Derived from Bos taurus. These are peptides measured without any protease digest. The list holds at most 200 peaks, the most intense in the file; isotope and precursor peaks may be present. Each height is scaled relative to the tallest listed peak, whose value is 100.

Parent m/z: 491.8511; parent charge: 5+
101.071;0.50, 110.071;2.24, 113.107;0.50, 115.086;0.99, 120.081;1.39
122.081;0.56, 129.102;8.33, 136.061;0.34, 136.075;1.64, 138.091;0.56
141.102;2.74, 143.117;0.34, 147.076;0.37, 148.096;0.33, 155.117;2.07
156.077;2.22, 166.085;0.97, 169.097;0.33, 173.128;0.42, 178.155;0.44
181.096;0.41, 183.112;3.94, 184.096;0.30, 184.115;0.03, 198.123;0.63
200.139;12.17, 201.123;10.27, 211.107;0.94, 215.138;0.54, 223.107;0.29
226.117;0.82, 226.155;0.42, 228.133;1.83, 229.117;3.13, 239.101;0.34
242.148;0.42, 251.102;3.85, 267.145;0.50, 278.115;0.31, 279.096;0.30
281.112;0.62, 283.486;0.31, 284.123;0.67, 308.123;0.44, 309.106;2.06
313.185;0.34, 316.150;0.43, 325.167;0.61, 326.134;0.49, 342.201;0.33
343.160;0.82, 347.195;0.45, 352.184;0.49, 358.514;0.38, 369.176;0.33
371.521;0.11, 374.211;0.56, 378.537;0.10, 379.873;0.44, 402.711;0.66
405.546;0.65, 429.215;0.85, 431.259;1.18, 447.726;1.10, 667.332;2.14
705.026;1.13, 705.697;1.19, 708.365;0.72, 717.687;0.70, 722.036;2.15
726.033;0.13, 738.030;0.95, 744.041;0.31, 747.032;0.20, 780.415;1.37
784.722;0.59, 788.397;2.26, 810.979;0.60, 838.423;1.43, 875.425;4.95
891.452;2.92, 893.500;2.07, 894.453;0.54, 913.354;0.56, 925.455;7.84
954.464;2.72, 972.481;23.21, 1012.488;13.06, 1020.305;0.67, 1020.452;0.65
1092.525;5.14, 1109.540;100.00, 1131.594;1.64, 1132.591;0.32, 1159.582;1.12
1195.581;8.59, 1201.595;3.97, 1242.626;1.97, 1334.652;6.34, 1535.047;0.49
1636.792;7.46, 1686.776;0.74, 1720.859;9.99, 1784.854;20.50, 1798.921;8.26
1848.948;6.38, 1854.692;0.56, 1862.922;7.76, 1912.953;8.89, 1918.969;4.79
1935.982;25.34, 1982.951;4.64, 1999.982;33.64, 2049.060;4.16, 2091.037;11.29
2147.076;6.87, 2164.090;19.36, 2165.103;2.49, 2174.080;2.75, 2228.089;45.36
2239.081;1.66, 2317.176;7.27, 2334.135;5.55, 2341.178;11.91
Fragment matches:
- imm Q, 101.071
- imm H, 110.071
- imm F, 120.081
- y1, 156.077
- int. LS-CO, 173.128
- int. LS-H2O, 183.112
- int. LS-H2O iso1, 184.115
- int. PQ-CO, 198.123
- a2, 200.139
- int. LS, 201.123
- b2-NH3, 211.107
- int. PQ, 226.117
- b2, 228.133
- int. LD, 229.117
- int. DLS, 316.150
- b3-NH3, 326.134
- int. LDL, 342.201
- b3, 343.160
- y17+++, 667.332
- y18+++, 705.026
- y7, 838.423
- y8, 925.455
- y9, 1012.488
- y10, 1109.540
- b10-NH3, 1201.595
- y12, 1334.652
- y15-CH4SO, 1720.859
- y15, 1784.854
- y16-CH4SO, 1848.948
- y16, 1912.953
- y17-CH4SO, 1935.982
- y17-NH3, 1982.951
- y17, 1999.982
- y18-CH4SO, 2049.060
- y19-CH4SO, 2164.090
- y19-CH4SO iso1, 2165.103
- y19, 2228.089
- y20, 2341.178
Sequence: NLDLSKFRM(ox)PQPSSGRESPRH (near certain)
Formula: C103H167N35O33S
Share of listed intensity explained: 68%
Backbone bonds with an ion: 12 of 20
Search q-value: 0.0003
From protein: NADH dehydrogenase [ubiquinone] flavoprotein 3, mitochondrial (NDUFV3, P25712)
Taxon: Bos taurus
Neutral mass: 2454.219 Da